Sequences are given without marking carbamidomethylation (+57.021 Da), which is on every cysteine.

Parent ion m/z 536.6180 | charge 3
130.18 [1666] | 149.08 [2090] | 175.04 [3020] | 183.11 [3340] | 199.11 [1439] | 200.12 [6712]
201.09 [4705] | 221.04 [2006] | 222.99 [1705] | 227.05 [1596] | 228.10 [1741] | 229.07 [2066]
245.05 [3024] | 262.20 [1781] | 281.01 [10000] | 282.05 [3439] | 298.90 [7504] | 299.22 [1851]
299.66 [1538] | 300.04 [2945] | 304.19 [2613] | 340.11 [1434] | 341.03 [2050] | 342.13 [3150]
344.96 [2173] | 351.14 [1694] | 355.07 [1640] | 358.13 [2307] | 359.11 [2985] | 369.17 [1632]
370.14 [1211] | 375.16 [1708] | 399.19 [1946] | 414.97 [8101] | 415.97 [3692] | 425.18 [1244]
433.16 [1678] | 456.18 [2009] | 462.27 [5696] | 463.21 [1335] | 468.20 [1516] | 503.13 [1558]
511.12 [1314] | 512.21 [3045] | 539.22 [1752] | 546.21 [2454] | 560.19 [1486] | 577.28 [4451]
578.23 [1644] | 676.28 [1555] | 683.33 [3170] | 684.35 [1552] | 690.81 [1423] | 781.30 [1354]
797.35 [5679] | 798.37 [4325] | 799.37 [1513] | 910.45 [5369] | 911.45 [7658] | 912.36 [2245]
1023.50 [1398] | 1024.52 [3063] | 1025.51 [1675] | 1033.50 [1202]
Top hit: NLEDIILNHLEER
How sure: 99%
Mods: none; Elemental formula: C69H114N20O24; Calculated mass: 1606.8315 Da; Error: +0.4 ppm; Share of listed intensity explained: 27%; From protein: CobQ/CobB/MinD/ParA nucleotide binding domain-containing protein (Tery_0703, Q118D7); Neutral mass: 1606.832 Da; Order not shown by the fragments: N1-L2, E3-I5
Marked peaks: 175.04 y1, 200.12 a2, 228.10 b2, 304.19 y2, 340.11 b3-17, 342.13 y8^3 or y5^2, 399.19 y6^2, 433.16 y3, 456.18 y7^2, 512.21 y8^2, 546.21 y4, 683.33 y5, 684.35 y5 isotope, 690.81 y11^2, 797.35 y6, 910.45 y7, 1023.50 y8

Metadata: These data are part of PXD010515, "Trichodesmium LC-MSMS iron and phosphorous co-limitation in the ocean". The analysed material came from Trichodesmium erythraeum IMS101. Recorded for this sample: strain: IMS101. The protein sample was treated with trypsin for digestion. Measurements were performed with Orbitrap Fusion as the instrument. Fragments were measured at unit resolution, so match them within 0.5 m/z.